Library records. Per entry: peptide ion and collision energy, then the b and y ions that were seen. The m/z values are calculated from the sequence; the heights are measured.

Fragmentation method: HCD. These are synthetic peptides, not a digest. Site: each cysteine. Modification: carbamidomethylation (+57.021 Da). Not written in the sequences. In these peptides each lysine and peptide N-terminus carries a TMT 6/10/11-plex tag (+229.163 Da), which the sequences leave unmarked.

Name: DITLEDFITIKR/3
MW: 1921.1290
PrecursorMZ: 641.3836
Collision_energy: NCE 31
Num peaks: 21
175.1190 11 y1+
323.2341 1 y3++
345.1971 8 b1+
373.7579 3 y4++
430.3000 3 y5++
458.2812 4 b2+
503.8342 100 y6++
559.3289 4 b3+
561.3477 14 y7++
625.8690 1 y8++
672.4130 6 b4+
682.4109 3 y9++
732.9348 7 y10++
746.5086 4 y4+
789.4769 10 y11++
801.4556 7 b5+
859.5927 1 y5+
874.5159 13 b11++
916.4825 45 b6+
1063.5509 7 b7+
1176.6350 1 b8+

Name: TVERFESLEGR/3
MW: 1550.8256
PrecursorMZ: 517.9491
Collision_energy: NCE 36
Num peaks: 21
175.1190 41 y1+
232.1404 97 y2+
331.2179 12 b1+
358.2186 32 b4++
361.1830 17 y3+
430.2863 32 b2+
431.7528 2 b5++
474.2671 15 y4+
496.2741 26 b6++
497.2592 31 y8++
539.7902 32 b7++
559.3289 31 b3+
561.2991 65 y5+
561.7805 4 y9++
596.3322 26 b8++
611.3148 11 y10++
660.8535 100 b9++
689.3642 34 b10++
690.3417 41 y6+
837.4101 33 y7+
1221.6222 2 y10+

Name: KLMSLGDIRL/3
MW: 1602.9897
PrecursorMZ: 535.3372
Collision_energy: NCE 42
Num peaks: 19
132.1019 2 y1+
288.2030 86 y2+
294.2177 14 b1++
350.7597 13 b2++
401.2871 84 y3+
416.2800 15 b3++
459.7960 18 b4++
516.3380 7 b5++
544.8488 10 b6++
573.3355 3 y5+
587.4281 3 b1+
602.3622 100 b7++
658.9042 4 b8++
686.4196 2 y6+
700.5121 1 b2+
773.4516 4 y7+
904.4921 5 y8+
1017.5761 3 y9+
1203.7172 1 b7+

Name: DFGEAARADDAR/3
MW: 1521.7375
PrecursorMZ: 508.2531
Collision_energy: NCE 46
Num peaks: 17
175.1190 36 y1+
246.1561 100 y2+
345.1971 19 b1+
361.1830 9 y3+
423.2148 1 y8++
476.2100 3 y4+
488.7561 2 b7++
492.2656 9 b2+
547.2471 9 y5+
549.2870 18 b3+
581.7881 7 b9++
589.7811 2 y11++
639.3016 9 b10++
678.3297 20 b4+
703.3482 1 y6+
749.3668 8 b5+
820.4039 4 b6+

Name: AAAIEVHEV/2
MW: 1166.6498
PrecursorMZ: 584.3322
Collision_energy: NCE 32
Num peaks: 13
247.1288 2 y2+
301.2073 4 b1+
372.2444 5 b2+
384.1878 38 y3+
443.2816 15 b3+
461.2714 68 b7++
483.2562 8 y4+
525.7927 58 b8++
556.3656 19 b4+
612.2988 1 y5+
685.4082 98 b5+
784.4766 100 b6+
921.5355 3 b7+